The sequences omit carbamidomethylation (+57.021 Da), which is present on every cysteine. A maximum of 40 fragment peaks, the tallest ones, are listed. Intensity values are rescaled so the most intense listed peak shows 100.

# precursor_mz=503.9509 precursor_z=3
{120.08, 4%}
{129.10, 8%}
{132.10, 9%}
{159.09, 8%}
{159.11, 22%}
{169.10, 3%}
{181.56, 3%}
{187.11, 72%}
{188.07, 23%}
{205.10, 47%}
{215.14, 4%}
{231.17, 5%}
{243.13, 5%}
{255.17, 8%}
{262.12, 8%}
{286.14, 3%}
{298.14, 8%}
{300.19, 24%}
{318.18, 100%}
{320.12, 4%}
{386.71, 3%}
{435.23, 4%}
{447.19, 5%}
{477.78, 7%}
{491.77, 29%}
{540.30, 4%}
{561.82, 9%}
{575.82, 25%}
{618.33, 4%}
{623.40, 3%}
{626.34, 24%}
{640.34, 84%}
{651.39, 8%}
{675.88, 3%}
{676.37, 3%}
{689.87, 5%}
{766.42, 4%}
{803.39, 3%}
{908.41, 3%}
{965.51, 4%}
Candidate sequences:
1. TRRDGSVPLPAEVL	99%
Mods: none | Formula: C65H112N20O21 | Theoretical neutral mass: 1508.8311 Da | Mass error: -0.1 ppm | Matched intensity: 31% | Bonds covered: 7 of 13 | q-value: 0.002 | Source protein: Electrogenic aspartate/glutamate antiporter SLC25A12, mitochondrial (SLC25A12, O75746)
Fragment annotation: y1 (132.10) | y2 (231.17) | PAE internal (298.14) | b7++ (386.71) | b8++ (435.23) | b9++ (491.77) | b10++ (540.30) | b11++ (575.82) | y12-NH3++ (618.33) | b12++ (640.34) | b13++ (689.87) | b9-NH3 (965.51)

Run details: Source organism: Homo sapiens. The proteins were cleaved with chymotrypsin. The fragmentation method was HCD, and the measurements were made on Orbitrap Eclipse.